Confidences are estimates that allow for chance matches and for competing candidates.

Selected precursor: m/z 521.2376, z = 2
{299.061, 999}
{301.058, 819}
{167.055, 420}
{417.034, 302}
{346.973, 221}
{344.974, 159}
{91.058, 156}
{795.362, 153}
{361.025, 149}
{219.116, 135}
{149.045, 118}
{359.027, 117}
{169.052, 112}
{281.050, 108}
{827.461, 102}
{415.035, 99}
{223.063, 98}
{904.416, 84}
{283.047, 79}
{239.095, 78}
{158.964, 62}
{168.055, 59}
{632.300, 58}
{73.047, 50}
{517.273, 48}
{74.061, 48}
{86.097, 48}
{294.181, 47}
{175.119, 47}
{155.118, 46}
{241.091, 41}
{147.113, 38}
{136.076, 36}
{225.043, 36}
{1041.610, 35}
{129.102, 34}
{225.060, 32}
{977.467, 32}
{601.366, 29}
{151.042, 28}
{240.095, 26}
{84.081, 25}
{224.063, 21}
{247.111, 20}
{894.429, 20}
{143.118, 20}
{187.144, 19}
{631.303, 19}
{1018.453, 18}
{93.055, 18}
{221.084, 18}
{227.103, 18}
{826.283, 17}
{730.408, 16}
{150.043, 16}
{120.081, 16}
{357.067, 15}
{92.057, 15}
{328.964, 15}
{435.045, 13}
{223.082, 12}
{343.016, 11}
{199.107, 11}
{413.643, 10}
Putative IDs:
1. M(+15.99)VYDNIDR: 0.90
Theoretical neutral mass: 1040.4597 Da
Matched intensity: 10%
Bonds covered: 5 of 7
Source protein: (R)-citramalate synthase (cimA, A0A060HCK4)
Position in protein: 206-213
Stretches of unproven order: N5-D7
Fragment assignments:
- 795.362: y6
- 219.116: a2
- 632.300: y5
- 517.273: y4
- 86.097: imm(L/I)
- 175.119: y1
- 136.076: imm(Y)
- 247.111: b2
- 894.429: y7

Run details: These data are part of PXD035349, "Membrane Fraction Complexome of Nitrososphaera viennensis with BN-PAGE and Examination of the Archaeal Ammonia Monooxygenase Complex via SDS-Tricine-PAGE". In terms of species, the sample is from Nitrososphaera viennensis EN76. Experimental condition: strain: EN76; material: membrane fraction; medium: freshwater medium with ammonium chloride and pyruvate; setting: continuous bioreactor culture; extract: n-dodecyl-beta-D-maltoside solubilised membrane proteins, gel bands. Peptides were generated by digestion with trypsin. Data were collected on Q Exactive HF. Peaks come from MaxQuant's processed lists, in which most multiply charged fragments are given as 1+.